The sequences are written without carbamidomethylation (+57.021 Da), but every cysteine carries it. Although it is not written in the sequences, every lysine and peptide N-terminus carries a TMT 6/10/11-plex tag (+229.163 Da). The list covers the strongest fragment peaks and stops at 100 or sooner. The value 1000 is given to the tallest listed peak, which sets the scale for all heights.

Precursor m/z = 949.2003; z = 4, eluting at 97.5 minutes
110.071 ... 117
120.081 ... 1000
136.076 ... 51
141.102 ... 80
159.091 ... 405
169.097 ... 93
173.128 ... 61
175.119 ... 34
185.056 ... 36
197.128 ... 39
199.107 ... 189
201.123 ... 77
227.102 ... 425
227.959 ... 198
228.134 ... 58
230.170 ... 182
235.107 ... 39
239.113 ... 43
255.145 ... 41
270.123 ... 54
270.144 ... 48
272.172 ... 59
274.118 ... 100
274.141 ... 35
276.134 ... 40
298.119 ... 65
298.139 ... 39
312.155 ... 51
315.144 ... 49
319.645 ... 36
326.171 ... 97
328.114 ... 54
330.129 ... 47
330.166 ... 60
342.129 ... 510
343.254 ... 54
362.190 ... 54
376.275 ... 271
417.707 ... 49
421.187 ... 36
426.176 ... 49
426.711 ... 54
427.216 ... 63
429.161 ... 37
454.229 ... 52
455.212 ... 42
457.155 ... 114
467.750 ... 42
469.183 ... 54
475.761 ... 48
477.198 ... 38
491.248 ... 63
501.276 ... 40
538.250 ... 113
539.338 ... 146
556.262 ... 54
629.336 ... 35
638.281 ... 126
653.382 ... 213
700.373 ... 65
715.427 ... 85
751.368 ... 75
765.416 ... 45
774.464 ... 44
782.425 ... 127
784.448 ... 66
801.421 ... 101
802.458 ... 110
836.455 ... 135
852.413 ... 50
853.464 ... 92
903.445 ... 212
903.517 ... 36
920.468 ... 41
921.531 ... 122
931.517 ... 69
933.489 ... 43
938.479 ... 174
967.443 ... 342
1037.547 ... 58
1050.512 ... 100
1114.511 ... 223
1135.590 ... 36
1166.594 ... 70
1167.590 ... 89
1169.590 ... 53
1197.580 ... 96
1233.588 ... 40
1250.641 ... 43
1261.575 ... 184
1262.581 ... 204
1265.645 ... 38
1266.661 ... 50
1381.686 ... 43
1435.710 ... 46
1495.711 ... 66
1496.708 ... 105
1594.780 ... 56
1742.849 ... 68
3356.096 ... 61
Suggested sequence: TCM(ox)ITDFFPEDITVEWQWNGQPAENYK
Match confidence: 0.99
Chemical formula: C166[13C]8H251N37[15N]2O52S2
Mass error: -3.3 ppm
Share of listed intensity explained: 51%
Neutral mass: 3792.772 Da
Termini: one end was not made by the enzyme
Annotation: 120.081 -> imm. F, 342.129 -> internal-PED, 159.091 -> imm. W, 967.443 -> b6+, 376.275 -> y1+, 1114.511 -> b7+, 653.382 -> y3+, 903.445 -> b6-CH4SO+, 1262.581 -> b8+ 13C, 1261.575 -> b8+, 230.170 -> cleaved tag, 539.338 -> y2+, 782.425 -> y4+, 638.281 -> b3+, 1050.512 -> b7-CH4SO+, 1197.580 -> b8-CH4SO+, 853.464 -> y5+, 751.368 -> b4+, 491.248 -> b2+, 330.166 -> internal-ITD, 556.262 -> internal-PEDIT, 312.155 -> internal-ITD-H2O, 136.076 -> imm. Y, 852.413 -> b5+, 475.761 -> y6++, 1435.710 -> y10+, 933.489 -> y6-NH3+, 455.212 -> internal-PEDI, 1233.588 -> a8+, 298.139 -> internal-PAE, 477.198 -> internal-M(ox)ITD, 1135.590 -> y8+

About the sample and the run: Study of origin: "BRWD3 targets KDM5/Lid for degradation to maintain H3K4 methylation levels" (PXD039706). Species sampled: Drosophila melanogaster. Sample conditions: material: embryos; time: 18-24 h after egg laying; extract: anti-HA immunoprecipitation; mixed conditions: BRWD3-HA IP and Oregon-R control IP, 3 replicates each. The digesting enzyme was trypsin. These are HCD spectra acquired on Orbitrap Fusion.